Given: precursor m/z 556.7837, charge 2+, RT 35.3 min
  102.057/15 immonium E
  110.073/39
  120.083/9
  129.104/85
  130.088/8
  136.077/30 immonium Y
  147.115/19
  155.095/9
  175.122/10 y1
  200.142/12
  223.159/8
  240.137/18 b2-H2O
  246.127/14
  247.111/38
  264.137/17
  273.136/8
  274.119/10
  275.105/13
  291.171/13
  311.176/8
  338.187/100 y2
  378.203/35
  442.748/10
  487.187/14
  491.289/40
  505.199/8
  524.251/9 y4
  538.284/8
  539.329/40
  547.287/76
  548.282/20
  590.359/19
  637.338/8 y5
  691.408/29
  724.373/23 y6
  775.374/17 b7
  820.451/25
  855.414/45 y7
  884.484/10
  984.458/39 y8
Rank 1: KEMSLADYR
Confidence in the match: high, 99%
Theoretical neutral mass: 1111.5332 Da | Precursor mass error: +17.6 ppm | Backbone bonds with an ion: 7 of 8 | Protein: Isoleucine--tRNA ligase (ileS, A0AAW9KAK8) | Protein positions: 113-121 | Order taken from the database: A6-D7
Likely co-fragmented peptide: QYETVLSGSK (2+), giving y1 147.115, y3 291.171, y4 378.203, y5 491.289, y6 590.359, y7 691.408, y8 820.451

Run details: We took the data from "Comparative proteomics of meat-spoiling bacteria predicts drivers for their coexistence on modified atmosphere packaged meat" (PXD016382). The sample: material: bacterial cells; medium: meat simulation medium; time: exponential growth phase. Proteins were digested with trypsin. Acquired on Q Exactive HF-X with HCD.